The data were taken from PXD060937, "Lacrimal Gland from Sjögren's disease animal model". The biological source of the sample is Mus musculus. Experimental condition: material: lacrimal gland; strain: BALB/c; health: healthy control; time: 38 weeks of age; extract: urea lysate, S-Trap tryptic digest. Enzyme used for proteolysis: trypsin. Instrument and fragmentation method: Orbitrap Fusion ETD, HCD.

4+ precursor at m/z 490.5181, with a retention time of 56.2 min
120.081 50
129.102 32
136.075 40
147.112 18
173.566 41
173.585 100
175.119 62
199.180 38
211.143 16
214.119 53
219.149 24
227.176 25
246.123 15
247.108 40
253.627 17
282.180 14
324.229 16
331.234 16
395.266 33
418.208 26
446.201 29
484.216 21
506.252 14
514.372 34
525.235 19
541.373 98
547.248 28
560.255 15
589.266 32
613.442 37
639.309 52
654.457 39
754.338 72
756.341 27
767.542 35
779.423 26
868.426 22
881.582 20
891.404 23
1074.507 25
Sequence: LIFVLGNKPLTSEENER
Probability: 0.90
Other contenders: none
Mods: none
Theoretical neutral mass: 1958.0473 Da
Error: -2.0 ppm
Share of listed intensity explained: 19%
Bond coverage: 5 of 16
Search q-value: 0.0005
Source protein: Predicted gene 5938 (Gm5938, A2AEN9)
Organism: Mus musculus
Residues whose order the peaks leave open: F3-K8, P9-E13, N15-E16
Labelled peaks: 120.081 = imm. F, 175.119 = y1, 199.180 = a2, 227.176 = b2, 418.208 = y3, 547.248 = y4, 1074.507 = y9